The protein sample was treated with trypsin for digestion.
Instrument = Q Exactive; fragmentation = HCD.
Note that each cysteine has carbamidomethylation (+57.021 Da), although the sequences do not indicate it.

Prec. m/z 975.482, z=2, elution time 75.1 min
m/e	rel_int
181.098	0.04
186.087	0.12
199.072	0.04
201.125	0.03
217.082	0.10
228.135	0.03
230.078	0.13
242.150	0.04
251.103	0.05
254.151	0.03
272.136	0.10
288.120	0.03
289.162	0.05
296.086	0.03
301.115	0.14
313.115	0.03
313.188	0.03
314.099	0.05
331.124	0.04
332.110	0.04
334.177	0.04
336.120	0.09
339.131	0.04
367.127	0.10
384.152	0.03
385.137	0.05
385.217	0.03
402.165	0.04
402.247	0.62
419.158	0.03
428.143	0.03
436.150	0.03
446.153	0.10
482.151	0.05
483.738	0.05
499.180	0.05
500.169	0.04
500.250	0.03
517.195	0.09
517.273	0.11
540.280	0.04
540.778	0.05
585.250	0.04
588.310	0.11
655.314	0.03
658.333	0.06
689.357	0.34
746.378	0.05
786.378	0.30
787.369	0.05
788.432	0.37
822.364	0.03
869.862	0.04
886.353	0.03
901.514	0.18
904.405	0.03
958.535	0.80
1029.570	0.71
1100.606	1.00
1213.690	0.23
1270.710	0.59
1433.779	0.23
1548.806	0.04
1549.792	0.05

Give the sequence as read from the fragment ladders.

At charge 2+, a precursor m/z of 975.482 gives a neutral mass of 1948.949 Da.

The y series is read from the C-terminus and starts from water plus a proton (19.018):
y2 289.162: +270.144 = perhaps N + R (order unknown)
y3 402.247: +113.085 = L/I
y4 517.273: +115.026 = D
y5 588.310: +71.037 = A
y6 689.357: +101.047 = T
y7 788.432: +99.075 = V
y8 901.514: +113.082 = L/I
y9 958.535: +57.021 = G
y10 1029.570: +71.035 = A
y11 1100.606: +71.036 = A
y12 1213.690: +113.084 = L/I
y13 1270.710: +57.020 = G
y14 1433.779: +163.069 = Y
y15 1548.806: +115.027 = D
Beyond the last y ion, up to the whole peptide (MH+): 401.15 = an unresolved gap

From the N-terminus, the b series, with one proton (1.007) as its origin:
b2 186.087: +185.080 = perhaps A + N, or G + Q (order unknown)
b3 301.115: +115.028 = D
b4 402.165: +101.050 = T
b5 517.195: +115.030 = D

From these steps alone: [185.080]DTDYGLAAGLVTADL[270.144]. L = Leu or Ile.

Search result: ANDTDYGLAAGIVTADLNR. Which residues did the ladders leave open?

185.080 = AN (calculated 185.080)
270.144 = NR (calculated 270.144)
Calculated mass 1948.949 Da; observed 1948.949 Da.

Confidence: 99%
Fragment annotation: 186.087 = b2; 199.072 = internal DT-H2O; 201.125 = internal VT; 217.082 = internal DT; 228.135 = internal LN; 230.078 = internal ND; 242.150 = internal GLA; 272.136 = y2-NH3; 288.120 = internal TAD; 289.162 = y2; 301.115 = b3; 313.115 = internal NDT-H2O; 313.188 = internal GLAA; 314.099 = internal DTD-H2O; 331.124 = internal NDT; 332.110 = internal DTD; 334.177 = internal YGL; 336.120 = internal DYG; 384.152 = b4-H2O; 385.137 = b4-NH3; 385.217 = y3-NH3; 402.165 = b4; 402.247 = y3; 446.153 = internal NDTD; 499.180 = b5-H2O; 500.169 = b5-NH3; 500.250 = y4-NH3; 517.195 = b5; 517.273 = y4; 588.310 = y5; 689.357 = y6; 788.432 = y7; 901.514 = y8; 958.535 = y9; 1029.570 = y10; 1100.606 = y11; 1213.690 = y12; 1270.710 = y13; 1433.779 = y14; 1548.806 = y15